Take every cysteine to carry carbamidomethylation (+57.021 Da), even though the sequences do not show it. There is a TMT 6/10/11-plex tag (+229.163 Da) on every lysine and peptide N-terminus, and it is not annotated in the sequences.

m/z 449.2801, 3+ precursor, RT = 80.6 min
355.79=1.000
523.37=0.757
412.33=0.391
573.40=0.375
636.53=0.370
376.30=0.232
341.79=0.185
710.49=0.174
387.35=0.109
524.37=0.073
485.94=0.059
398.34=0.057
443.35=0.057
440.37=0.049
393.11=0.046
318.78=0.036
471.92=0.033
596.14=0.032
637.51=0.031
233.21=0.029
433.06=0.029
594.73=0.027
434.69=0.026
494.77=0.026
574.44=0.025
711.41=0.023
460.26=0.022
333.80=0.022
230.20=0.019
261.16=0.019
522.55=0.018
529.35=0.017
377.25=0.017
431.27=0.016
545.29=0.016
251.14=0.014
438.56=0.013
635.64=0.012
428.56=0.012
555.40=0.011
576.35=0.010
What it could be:
1. ETLHLFK (confidence 99%)
Mods: only the fixed ones
Molecular formula: C58[13C]8H106N12[15N]2O15
Bond coverage: 5 of 6
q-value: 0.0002
From protein: SCL-interrupting locus protein (STIL, Q15468)
Observed mass: 1344.818 Da
Residues whose order the peaks leave open: E1-T2
Ions assigned: 318.78 -> y3^2; 355.79 -> b4^2; 376.30 -> y1; 377.25 -> y1 M+1; 387.35 -> y4^2; 412.33 -> b5^2; 460.26 -> b2; 523.37 -> y2; 524.37 -> y2 M+1; 573.40 -> b3; 574.44 -> b3 M+1; 636.53 -> y3; 637.51 -> y3 M+1; 710.49 -> b4; 711.41 -> b4 M+1

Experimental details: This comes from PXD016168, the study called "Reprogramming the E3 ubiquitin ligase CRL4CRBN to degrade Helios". The specimen is from Homo sapiens. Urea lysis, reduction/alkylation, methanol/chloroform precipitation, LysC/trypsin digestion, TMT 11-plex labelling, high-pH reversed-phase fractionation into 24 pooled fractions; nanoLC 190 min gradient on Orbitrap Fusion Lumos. Proteolysis was carried out with trypsin. Peptides were fragmented with CID and the spectra were recorded on Orbitrap Fusion Lumos. MS2 resolution: low (0.5 m/z tolerance).